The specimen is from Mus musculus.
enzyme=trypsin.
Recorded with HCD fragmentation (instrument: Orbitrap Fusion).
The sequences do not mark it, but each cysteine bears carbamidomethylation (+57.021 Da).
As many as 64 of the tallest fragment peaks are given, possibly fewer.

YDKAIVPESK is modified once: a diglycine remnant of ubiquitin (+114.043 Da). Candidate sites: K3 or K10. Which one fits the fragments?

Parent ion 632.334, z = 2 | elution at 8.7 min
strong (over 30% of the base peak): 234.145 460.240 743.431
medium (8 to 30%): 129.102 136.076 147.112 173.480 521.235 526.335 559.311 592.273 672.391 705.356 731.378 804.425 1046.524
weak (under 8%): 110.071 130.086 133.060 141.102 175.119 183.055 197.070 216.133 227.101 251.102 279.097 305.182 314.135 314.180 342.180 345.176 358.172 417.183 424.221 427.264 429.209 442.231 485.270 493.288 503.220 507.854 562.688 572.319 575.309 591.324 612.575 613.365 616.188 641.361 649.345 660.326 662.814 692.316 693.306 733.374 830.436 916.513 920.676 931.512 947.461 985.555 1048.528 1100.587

For y2 at 234.145, y4 at 460.240 and y7 at 743.431, K3 gives a match and placement on K10 gives none. It sits on K3: YDK(gg)AIVPESK.

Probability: 99%
Labelled peaks:
147.112 y1
234.145 y2
460.240 y4
559.311 y5
672.391 y6
743.431 y7
985.555 y8
493.288 y8 2+
1100.587 y9
279.097 b2
521.235 b3
592.273 b4
705.356 b5
804.425 b6
129.102 y1-H2O
130.086 y1-NH3
216.133 y2-H2O
345.176 y3-H2O
442.231 y4-H2O
503.220 b3-H2O
251.102 a2
227.101 internal-PE
314.135 internal-PES
314.180 internal-K(gg)A
358.172 internal-DK(gg)
427.264 internal-K(gg)AI
429.209 internal-DK(gg)A
526.335 internal-K(gg)AIV
136.076 Imm-Y